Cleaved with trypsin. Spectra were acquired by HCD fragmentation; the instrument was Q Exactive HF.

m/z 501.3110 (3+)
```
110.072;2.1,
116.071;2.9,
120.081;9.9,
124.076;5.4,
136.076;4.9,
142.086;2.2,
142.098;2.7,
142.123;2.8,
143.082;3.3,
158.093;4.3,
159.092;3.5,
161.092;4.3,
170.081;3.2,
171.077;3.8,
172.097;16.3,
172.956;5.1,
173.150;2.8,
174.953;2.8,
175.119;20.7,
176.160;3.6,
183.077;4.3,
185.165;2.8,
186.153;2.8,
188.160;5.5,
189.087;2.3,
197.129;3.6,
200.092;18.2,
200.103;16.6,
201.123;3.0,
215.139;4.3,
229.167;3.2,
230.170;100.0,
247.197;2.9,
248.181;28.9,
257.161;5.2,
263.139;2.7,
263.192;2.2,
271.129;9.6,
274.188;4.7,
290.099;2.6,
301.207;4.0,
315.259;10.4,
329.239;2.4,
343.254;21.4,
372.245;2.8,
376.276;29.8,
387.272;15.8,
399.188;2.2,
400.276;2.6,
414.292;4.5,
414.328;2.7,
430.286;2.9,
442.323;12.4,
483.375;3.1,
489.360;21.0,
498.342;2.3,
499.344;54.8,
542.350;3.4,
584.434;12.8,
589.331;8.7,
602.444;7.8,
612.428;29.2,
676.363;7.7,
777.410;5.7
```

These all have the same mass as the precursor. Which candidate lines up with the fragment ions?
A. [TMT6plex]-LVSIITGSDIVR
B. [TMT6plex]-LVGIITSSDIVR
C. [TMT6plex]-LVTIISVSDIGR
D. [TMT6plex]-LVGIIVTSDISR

It's B: [TMT6plex]-LVGIITSSDIVR.

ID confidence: 99%
Peak labels: 158.093: y1-NH3, 175.119: y1, 230.170: cleaved tag, 257.161: y2-NH3, 274.188: y2, 290.099: int. SSD, 315.259: a1, 343.254: b1, 387.272: y3, 414.328: a2, 442.323: b2, 499.344: b3, 584.434: a4, 589.331: y5, 612.428: b4, 676.363: y6, 777.410: y7